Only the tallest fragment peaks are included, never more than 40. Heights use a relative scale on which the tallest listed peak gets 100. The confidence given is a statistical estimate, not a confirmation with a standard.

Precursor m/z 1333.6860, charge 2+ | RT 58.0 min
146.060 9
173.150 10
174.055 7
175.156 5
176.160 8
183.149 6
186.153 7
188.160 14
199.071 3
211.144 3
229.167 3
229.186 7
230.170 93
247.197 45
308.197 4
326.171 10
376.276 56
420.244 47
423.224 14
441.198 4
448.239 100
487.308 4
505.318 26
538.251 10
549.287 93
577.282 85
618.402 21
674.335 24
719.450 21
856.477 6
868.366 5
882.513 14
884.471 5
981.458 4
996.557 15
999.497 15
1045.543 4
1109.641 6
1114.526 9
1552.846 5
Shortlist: {"[+229.1629]-W[+31.9898]EPPLDDGGSEIINYTLEK[+229.1629]": "90%"}
Modified residues: a TMT 6/10/11-plex tag on the N-terminus, dioxidation on W1 and a TMT 6/10/11-plex tag on K19
Formula: C114[13C]8H186N24[15N]2O40
Theoretical neutral mass: 2665.3529 Da
Mass error: +1.7 ppm
Bond coverage: 13 of 18
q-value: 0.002
Protein match: Titin (Ttn, A2ASS6)
Protein positions: 16611-16629
Measured neutral mass: 2665.357 Da
Residues the ladder does not order: P4-L5, G8-I12
Assignments:
146.060 9 none
173.150 10 none
174.055 7 none
175.156 5 none
176.160 8 none
183.149 6 int. PL-CO
186.153 7 none
188.160 14 none
199.071 3 none
211.144 3 int. PL
229.167 3 none
229.186 7 none
230.170 93 intact tag
247.197 45 none
308.197 4 int. PPL
326.171 10 int. PLD
376.276 56 y1
420.244 47 a1
423.224 14 int. PPLD
441.198 4 int. PLDD
448.239 100 b1
487.308 4 y2-H2O
505.318 26 y2
538.251 10 int. PPLDD
549.287 93 a2
577.282 85 b2
618.402 21 y3
674.335 24 b3
719.450 21 y4
856.477 6 a5
868.366 5 none
882.513 14 y5
884.471 5 b5
981.458 4 none
996.557 15 y6
999.497 15 b6
1045.543 4 y17²⁺
1109.641 6 y7
1114.526 9 b7
1552.846 5 y12

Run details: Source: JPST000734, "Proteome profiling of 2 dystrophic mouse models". Species sampled: Mus musculus. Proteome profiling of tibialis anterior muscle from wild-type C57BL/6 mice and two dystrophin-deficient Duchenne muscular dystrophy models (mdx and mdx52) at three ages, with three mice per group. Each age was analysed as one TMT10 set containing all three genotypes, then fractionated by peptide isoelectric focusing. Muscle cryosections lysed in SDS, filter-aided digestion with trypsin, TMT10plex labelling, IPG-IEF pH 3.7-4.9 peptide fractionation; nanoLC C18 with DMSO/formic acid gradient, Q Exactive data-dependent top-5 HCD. Proteolysis: trypsin. Note that the data were acquired on Q Exactive with HCD fragmentation.